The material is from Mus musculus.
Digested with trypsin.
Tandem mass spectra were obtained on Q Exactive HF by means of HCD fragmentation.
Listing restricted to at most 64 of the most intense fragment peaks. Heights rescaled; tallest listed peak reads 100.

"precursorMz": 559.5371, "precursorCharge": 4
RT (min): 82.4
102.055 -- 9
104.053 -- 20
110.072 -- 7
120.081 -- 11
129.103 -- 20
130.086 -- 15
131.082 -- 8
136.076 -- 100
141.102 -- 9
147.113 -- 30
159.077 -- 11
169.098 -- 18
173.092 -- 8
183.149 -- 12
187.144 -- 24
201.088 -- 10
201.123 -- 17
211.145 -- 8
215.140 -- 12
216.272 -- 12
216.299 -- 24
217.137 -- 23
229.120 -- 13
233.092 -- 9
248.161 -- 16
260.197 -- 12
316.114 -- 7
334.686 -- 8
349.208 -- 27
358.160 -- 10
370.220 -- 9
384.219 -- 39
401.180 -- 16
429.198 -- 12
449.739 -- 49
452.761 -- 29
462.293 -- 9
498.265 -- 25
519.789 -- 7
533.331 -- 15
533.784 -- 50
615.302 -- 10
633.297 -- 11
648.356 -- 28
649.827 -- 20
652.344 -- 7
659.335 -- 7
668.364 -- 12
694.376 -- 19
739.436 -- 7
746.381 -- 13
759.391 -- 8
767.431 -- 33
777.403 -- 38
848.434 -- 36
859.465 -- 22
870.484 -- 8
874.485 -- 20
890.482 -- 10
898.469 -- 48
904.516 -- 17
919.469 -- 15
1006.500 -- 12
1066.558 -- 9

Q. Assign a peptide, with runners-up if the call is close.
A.
1. HRGFLGVMPAYSAAEDALTTK (prob. 99%)

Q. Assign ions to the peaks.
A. imm(E) (102.055); imm(M) (104.053); imm(H) (110.072); imm(F) (120.081); y1-H2O (129.103); y1-NH3 (130.086); internal SA-CO (131.082); imm(Y) (136.076); internal PA-CO (141.102); y1 (147.113); internal SA (159.077); internal PA (169.098); internal AE-CO (173.092); internal LT-CO (187.144); internal AE (201.088); internal LT (215.140); y2 (248.161); internal AED (316.114); b6++ (334.686); y3 (349.208); b7++ (384.219); internal EDAL (429.198); b8++ (449.739); y4 (462.293); y5 (533.331); b10++ (533.784); y6 (648.356); b12-H2O++ (649.827); b6 (668.364); a7 (739.436); y7-H2O (759.391); b7 (767.431); y7 (777.403); y8 (848.434); b8 (898.469); y9 (919.469); y10 (1006.500); b10 (1066.558)

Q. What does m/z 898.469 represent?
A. You are looking at b8 at m/z 898.469, which corresponds to the first 8 residues (HRGFLGVM), charge 1+.

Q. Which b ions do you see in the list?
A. b6, b7, b8 and b10.

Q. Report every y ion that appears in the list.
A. y1, y2, y3, y4, y5, y6, y7, y8, y9 and y10.

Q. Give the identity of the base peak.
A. At m/z 136.076 the ion is imm(Y), which denotes the immonium ion of tyrosine.